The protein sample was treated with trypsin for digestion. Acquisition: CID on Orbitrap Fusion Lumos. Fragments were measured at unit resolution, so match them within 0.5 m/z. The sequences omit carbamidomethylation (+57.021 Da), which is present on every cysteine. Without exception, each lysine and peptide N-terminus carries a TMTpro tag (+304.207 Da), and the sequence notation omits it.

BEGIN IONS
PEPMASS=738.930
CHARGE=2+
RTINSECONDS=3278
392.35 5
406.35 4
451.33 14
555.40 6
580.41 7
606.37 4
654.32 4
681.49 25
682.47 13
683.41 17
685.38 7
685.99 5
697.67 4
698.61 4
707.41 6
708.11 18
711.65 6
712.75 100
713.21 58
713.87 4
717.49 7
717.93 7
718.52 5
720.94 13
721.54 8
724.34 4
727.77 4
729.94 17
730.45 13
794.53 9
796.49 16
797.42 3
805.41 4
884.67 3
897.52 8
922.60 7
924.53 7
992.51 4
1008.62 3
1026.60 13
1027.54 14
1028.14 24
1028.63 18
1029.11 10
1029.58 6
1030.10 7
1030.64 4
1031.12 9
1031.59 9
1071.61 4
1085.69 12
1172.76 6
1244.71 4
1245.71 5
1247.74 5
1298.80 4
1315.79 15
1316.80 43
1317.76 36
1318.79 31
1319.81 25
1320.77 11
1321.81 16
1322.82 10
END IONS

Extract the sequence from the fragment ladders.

Converting the precursor at m/z 738.930 (2+) to neutral mass gives 1475.845 Da.

y-ion series, C-terminus onward, starting at 19.018 (water plus a proton):
y1 451.33: +432.31 = K(+304.21)
y2 580.41: +129.08 = E
y3 681.49: +101.08 = T
y4 794.53: +113.04 = L/I
y5 922.60: +128.07 = Q
y6 1085.69: +163.09 = Y
End of the y ladder to MH+: 391.16 = S with the terminal +304.21

b series, read from the N-terminus, starting from a proton (1.007):
b1 392.35: +391.34 = S with the terminal +304.21
b2 555.40: +163.05 = Y
b3 683.41: +128.01 = Q
b4 796.49: +113.08 = L/I
b5 897.52: +101.03 = T
b6 1026.60: +129.08 = E
Gap from the last b ion to MH+ - H2O: 432.24 = K(+304.21)

The spectrum matches SYQITEK, whose calculated mass is 1475.848 Da. These steps cannot tell L from I.

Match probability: 0.99
Assigned peaks: 681.49 (y3) | 729.94 (precursor-18^2) | 683.41 (b3) | 796.49 (b4) | 451.33 (y1) | 1026.60 (b6) | 682.47 (y3 M+1) | 1085.69 (y6) | 794.53 (y4) | 897.52 (b5) | 580.41 (y2) | 922.60 (y5) | 555.40 (b2) | 392.35 (b1) | 1008.62 (b6-18) | 797.42 (b4 M+1)